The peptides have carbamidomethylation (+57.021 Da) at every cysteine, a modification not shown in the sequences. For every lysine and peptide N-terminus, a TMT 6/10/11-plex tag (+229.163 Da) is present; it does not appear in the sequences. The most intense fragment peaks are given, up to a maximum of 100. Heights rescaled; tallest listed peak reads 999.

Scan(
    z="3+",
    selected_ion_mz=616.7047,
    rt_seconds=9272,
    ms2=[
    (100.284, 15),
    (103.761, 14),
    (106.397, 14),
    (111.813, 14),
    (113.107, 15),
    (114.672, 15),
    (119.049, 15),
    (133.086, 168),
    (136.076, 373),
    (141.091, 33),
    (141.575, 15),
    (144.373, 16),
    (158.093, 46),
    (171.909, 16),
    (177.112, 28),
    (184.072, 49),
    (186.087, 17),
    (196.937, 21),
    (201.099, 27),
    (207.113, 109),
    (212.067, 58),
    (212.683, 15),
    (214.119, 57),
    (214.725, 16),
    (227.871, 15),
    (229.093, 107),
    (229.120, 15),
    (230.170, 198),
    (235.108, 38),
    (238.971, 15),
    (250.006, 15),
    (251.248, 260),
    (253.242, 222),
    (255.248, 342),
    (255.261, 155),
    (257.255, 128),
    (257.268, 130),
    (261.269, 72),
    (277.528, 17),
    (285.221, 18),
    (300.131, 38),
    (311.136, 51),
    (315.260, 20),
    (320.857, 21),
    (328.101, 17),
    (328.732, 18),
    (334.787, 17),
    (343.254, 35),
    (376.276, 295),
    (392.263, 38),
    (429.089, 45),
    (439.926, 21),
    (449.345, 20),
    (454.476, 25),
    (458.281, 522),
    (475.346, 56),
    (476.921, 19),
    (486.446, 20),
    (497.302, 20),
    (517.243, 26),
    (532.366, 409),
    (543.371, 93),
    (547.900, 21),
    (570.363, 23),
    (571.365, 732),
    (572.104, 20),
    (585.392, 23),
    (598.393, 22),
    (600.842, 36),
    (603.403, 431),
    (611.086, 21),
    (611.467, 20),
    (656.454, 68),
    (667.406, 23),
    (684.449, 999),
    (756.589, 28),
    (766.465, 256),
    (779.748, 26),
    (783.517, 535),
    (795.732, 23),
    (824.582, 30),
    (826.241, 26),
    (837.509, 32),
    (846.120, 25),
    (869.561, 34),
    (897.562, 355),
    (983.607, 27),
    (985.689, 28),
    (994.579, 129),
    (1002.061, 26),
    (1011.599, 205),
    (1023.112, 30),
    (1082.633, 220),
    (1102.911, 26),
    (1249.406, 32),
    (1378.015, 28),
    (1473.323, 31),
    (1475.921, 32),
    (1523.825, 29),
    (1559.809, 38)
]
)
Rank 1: LDILVNNAYAGVK (0.99)
Mods: only the fixed ones
Formula: C79[13C]8H144N18[15N]2O23
Theoretical neutral mass: 1847.0922 Da
Error: +0.0 ppm
Protein: Dehydrogenase/reductase (SDR family) member 1 (A0A3Q2CI36)
Species: Cyprinodon variegatus
Precursor neutral mass: 1847.092 Da
Residues the ladder does not order: none
Peaks accounted for:
y(1)	376.276
y(2)	475.346
y(3)	532.366
y(4)	603.403
y(5)	766.465
y(6)	837.509
b(1)	343.254
b(2)	458.281
b(3)	571.365
b(4)	684.449
b(5)	783.517
b(6)	897.562
b(7)	1011.599
b(8)	1082.633
y(4)-H2O	585.392
b(7)-NH3	994.579
a(1)	315.260
a(3)	543.371
a(4)	656.454
a(6)	869.561
a(7)	983.607
internal NA-CO	158.093
internal NA	186.087
internal NN-CO	201.099
internal AY-CO	207.113
internal VN	214.119
internal NN	229.093
internal DI	229.120
internal AY	235.108
internal NNA	300.131
imm(Y)	136.076
whole tag	230.170

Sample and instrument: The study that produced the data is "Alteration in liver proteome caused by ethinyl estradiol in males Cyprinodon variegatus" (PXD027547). The biological source of the sample is Cyprinodon variegatus. Conditions of this sample: run type: fraction series; material: liver; sex: male; TMT mix: 5 ethinyl estradiol 100 ng/L pools and 5 solvent control (DMSO) pools; time: 7 days exposure. Proteolysis: trypsin. Instrument: LTQ Orbitrap Elite.